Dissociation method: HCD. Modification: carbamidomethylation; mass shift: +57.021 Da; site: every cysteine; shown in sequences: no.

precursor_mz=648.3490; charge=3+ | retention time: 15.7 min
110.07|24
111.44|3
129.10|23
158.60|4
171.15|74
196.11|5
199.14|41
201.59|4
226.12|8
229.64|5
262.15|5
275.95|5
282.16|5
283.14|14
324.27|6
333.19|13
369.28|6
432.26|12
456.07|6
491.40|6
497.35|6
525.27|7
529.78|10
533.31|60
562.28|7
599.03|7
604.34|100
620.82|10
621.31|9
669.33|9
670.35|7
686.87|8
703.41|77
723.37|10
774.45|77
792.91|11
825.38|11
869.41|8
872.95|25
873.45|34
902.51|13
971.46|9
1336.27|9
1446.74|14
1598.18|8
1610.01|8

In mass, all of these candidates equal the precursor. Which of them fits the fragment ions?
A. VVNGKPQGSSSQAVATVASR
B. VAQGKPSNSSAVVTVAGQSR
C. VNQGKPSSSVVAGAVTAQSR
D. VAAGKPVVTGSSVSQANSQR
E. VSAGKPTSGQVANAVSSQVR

A = VVNGKPQGSSSQAVATVASR. Looking at matched b and y ions, we get 13 for A, 1 for B, 2 for C, 0 for D and 0 for E.

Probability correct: 0.99
Interpreted peaks:
171.15  a(2)
199.14  b(2)
226.12  internal-PQ
262.15  y(2)
283.14  internal-PQG
333.19  y(3)
432.26  y(4)
529.78  y(11)-H2O++
533.31  y(5)
604.34  y(6)
620.82  b(13)++
670.35  b(14)++
703.41  y(7)
723.37  y(15)++
774.45  y(8)
872.95  y(18)++
873.45  y(18)++ M+1
902.51  y(9)